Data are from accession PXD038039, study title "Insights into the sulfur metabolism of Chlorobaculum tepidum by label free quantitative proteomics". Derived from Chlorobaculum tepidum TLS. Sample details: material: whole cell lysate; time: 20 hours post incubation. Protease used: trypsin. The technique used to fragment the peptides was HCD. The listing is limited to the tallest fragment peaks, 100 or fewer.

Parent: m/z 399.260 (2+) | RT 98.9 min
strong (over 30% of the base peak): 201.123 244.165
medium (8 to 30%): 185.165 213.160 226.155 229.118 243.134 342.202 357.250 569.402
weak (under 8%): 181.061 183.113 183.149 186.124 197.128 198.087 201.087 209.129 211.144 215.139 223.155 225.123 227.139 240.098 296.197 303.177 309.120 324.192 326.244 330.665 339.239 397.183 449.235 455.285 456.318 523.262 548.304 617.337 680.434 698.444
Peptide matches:
#1 VELVLPK, 99%
Formula: C38H68N8O10 | Calculated mass: 796.5058 Da | Share of listed intensity explained: 91% | Bonds covered: 5 of 6 | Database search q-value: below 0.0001 | Organism: Chlorobaculum tepidum | Precursor neutral mass: 796.505 Da
Identified fragments: 183.149 internal-LP-CO, 185.165 internal-LV-CO, 201.123 a2, 211.144 internal-LP, 213.160 internal-LV, 215.139 internal-EL-CO, 225.123 internal-EL-H2O, 226.155 y2-H2O, 227.139 y2-NH3, 229.118 b2, 243.134 internal-EL, 244.165 y2, 324.192 b3-H2O, 326.244 internal-LVL, 339.239 y3-H2O, 342.202 b3, 357.250 y3, 455.285 internal-ELVL, 456.318 y4, 569.402 y5, 680.434 y6-H2O, 698.444 y6